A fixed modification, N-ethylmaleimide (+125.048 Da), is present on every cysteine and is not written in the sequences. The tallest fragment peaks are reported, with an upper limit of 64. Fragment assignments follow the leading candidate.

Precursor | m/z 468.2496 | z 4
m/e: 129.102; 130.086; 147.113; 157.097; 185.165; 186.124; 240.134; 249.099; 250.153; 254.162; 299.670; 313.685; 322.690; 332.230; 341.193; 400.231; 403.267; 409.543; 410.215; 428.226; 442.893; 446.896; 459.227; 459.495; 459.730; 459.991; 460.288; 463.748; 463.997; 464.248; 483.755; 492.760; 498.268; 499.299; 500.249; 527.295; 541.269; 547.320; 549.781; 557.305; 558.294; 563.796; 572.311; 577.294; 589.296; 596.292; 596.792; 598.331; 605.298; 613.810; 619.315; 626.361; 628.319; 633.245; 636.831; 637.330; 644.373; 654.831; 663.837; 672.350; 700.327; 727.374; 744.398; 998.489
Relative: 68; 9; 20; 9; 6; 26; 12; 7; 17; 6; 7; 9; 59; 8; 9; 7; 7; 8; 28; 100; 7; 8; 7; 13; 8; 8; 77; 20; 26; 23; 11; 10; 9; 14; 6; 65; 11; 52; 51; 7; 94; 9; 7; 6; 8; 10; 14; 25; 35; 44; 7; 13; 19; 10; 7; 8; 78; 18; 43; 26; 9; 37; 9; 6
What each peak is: 129.102 [y1-H2O], 130.086 [y1-NH3], 147.113 [y1], 186.124 [internal GK], 254.162 [b2], 299.670 [b6²⁺], 313.685 [y7-H2O²⁺], 322.690 [y7²⁺], 332.230 [y3], 341.193 [b3], 400.231 [a4], 403.267 [y4], 409.543 [b11³⁺], 410.215 [b4-H2O], 428.226 [b4], 460.288 [y5], 463.748 [precursor-H2O⁴⁺], 463.997 [precursor-NH3⁴⁺], 464.248 [precursor-NH3⁴⁺+i], 483.755 [b9-H2O²⁺], 492.760 [b9²⁺], 498.268 [internal PSGAGK], 499.299 [a5], 500.249 [internal KENQ], 527.295 [b5], 541.269 [b10-NH3²⁺], 547.320 [y6], 549.781 [b10²⁺], 563.796 [y11-NH3²⁺], 572.311 [y11²⁺], 598.331 [b6], 605.298 [b11-NH3²⁺], 613.810 [b11²⁺], 626.361 [y7-H2O], 628.319 [y12-NH3²⁺], 636.831 [y12²⁺], 637.330 [y12²⁺+i], 644.373 [y7], 663.837 [y13-NH3²⁺], 672.350 [y13²⁺], 727.374 [b7], 998.489 [y10-NH3]
Hits:
  RPSSVAEKENQPSGAGKK (99%)
PTMs: none
Theoretical neutral mass: 1868.9704 Da
Precursor error: -0.6 ppm
Bond coverage: 14 of 17
Neutral mass: 1868.969 Da
Order not fixed by the main ion series: R1-P2, K8-E9, G16-K17

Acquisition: The sample comes from Drosophila melanogaster. Experimental condition: strain: S2R+; material: cells; genotype: control knockdown (lacZ dsRNA). The enzyme used for digestion was trypsin. Instrument: Q Exactive Plus, HCD.